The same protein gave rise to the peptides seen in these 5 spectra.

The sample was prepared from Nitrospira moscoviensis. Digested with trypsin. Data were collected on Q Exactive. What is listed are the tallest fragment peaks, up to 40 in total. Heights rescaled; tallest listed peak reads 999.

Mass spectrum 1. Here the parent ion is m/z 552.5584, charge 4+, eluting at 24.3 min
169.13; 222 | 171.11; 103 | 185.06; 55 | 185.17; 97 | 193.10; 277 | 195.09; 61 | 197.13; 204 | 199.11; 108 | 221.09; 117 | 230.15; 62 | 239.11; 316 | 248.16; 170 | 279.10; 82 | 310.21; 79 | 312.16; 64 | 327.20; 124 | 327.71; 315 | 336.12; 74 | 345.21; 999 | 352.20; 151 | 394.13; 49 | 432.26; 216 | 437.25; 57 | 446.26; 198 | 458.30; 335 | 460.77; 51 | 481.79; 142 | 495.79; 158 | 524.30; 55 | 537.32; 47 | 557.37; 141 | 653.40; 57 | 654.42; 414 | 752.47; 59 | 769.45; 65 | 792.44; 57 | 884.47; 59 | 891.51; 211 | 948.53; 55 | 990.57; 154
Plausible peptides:
1) THLKGPTGVVIGYDDPVLPTK, confident, 99%
Ions assigned: 345.21 y3, 654.42 y6, 458.30 y4, 239.11 b2, 327.71 y6^2, 193.10 int(GY-CO), 169.13 int(PV-CO), 891.51 b9, 197.13 int(PV), 446.26 b9^2, 248.16 y2, 495.79 b10^2, 990.57 b10, 352.20 b3, 557.37 y5, 327.20 y3-H2O, 221.09 int(GY), 199.11 int(PT), 171.11 int(IG), 279.10 int(YD), 310.21 int(PVL), 336.12 int(GYD), 769.45 y7, 312.16 int(DPV), 230.15 y2-H2O, 884.47 y8, 792.44 b8, 437.25 b9-H2O^2, 394.13 int(YDD), 537.32 b5

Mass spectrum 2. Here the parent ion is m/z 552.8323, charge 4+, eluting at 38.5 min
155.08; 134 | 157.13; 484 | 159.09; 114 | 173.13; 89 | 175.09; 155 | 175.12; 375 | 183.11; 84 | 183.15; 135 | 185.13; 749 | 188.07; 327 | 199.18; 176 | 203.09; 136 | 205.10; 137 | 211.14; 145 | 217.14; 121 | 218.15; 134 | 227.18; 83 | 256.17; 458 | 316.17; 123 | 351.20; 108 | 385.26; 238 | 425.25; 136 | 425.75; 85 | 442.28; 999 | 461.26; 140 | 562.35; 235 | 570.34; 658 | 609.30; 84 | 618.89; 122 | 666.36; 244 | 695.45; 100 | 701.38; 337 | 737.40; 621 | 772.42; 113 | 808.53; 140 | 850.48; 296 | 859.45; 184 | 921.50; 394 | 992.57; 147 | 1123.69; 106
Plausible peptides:
1) LPKKEVLIAMLLSAMQGPIR, confident, 99%
Ions assigned: 442.28 y4, 185.13 int(IA), 570.34 y5, 157.13 int(IA-CO), 175.12 y1, 701.38 y6, 385.26 y3, 562.35 b10^2, 859.45 y8, 199.18 int(LI-CO), 175.09 int(AM-CO), 211.14 b2, 808.53 b7, 203.09 int(AM), 425.25 y4-NH3, 183.15 a2, 155.08 int(GP), 316.17 int(IAM), 618.89 b11^2, 772.42 y7, 1123.69 b10, 695.45 b6, 227.18 int(LI)

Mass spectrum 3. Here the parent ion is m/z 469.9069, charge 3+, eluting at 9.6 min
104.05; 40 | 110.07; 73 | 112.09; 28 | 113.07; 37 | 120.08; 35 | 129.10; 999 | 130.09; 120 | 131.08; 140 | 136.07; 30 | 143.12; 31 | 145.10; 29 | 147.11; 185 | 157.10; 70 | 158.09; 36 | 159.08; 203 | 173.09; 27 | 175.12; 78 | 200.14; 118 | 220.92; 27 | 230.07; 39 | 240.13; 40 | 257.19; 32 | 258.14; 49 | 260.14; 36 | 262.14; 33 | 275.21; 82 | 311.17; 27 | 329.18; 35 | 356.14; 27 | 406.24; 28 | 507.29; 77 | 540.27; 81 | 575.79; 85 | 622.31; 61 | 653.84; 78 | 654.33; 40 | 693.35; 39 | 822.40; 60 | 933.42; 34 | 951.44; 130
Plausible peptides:
1) TGVAKEEADTMKK, confident, 99%
Ions assigned: 129.10 y1-H2O, 159.08 b2, 147.11 y1, 131.08 a2, 951.44 y8, 130.09 y1-NH3, 200.14 int(AK), 575.79 y10^2, 275.21 y2, 540.27 y9^2, 653.84 y12^2, 507.29 y4, 157.10 int(GV), 622.31 y5, 822.40 y7, 258.14 b3, 240.13 b3-H2O, 104.05 imm M, 693.35 y6, 260.14 int(MK), 329.18 b4, 933.42 y8-H2O, 257.19 y2-H2O, 406.24 y3, 311.17 b4-H2O

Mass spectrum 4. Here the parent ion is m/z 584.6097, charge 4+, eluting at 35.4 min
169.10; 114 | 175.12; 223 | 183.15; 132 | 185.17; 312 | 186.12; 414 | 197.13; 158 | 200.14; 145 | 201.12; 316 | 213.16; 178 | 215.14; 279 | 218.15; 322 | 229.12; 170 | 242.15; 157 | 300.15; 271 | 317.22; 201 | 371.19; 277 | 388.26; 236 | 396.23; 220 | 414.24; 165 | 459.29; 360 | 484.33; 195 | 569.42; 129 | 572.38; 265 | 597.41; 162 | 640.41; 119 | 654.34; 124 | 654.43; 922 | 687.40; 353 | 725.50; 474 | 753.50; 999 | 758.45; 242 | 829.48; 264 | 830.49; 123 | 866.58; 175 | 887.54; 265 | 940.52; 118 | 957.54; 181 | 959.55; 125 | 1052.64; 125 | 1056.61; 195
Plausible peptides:
1) IRITIGVLEGKVVQAADLAAVAK, confident, 99%
Ions assigned: 753.50 b7, 654.43 b6, 725.50 a7, 186.12 int(GK), 459.29 y5, 687.40 y7, 218.15 y2, 201.12 y2-NH3, 185.17 int(VL-CO), 215.14 int(IT), 371.19 int(AADL), 300.15 int(LEG), 572.38 y6, 829.48 y9, 758.45 y8, 388.26 y4, 317.22 y3, 484.33 b4, 1056.61 y11, 957.54 y10, 213.16 int(VL), 866.58 b8, 229.12 int(DL), 597.41 b5, 197.13 int(IT-H2O), 242.15 int(AAV), 200.14 y2-H2O, 569.42 a5, 1052.64 b10, 640.41 b12^2, 940.52 y10-NH3

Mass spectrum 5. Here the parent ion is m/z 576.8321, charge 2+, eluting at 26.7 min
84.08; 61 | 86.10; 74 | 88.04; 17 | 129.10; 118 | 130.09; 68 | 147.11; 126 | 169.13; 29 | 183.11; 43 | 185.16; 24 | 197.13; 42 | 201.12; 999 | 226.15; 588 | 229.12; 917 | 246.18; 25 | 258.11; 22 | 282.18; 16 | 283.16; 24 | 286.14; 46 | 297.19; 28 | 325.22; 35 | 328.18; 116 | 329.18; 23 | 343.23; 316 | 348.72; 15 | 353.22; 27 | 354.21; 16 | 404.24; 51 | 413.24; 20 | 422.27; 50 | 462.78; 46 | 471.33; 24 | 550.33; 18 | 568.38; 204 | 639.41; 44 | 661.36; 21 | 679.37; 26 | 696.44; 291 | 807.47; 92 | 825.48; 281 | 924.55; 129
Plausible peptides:
1) DLVEGAPKPVK, confident, 99%
Ions assigned: 201.12 a2, 229.12 b2, 226.15 int(PK), 343.23 y3, 696.44 y7, 825.48 y8, 568.38 y5, 924.55 y9, 147.11 y1, 129.10 y1-H2O, 328.18 b3, 807.47 y8-H2O, 86.10 imm L/I, 130.09 y1-NH3, 84.08 imm K-NH3, 404.24 y8-H2O^2, 422.27 int(PKPV), 462.78 y9^2, 286.14 int(VEG), 639.41 y6, 197.13 int(PV), 325.22 y3-H2O, 169.13 int(PV-CO), 297.19 int(APK), 246.18 y2, 471.33 y4, 258.11 int(EGA), 413.24 y8^2, 88.04 a1, 354.21 int(GAPK), 348.72 y7^2

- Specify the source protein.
  Multifunctional fusion protein (rplJL, A0A0K2G9H7).

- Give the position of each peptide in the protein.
  THLKGPTGVVIGYDDPVLPTK (72-92), IRITIGVLEGKVVQAADLAAVAK (107-129), LPKKEVLIAMLLSAMQGPIR (130-149), DLVEGAPKPVK (277-287), TGVAKEEADTMKK (288-300).

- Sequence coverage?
  Of the 312 residues in the protein, the peptides cover 88, or 28%.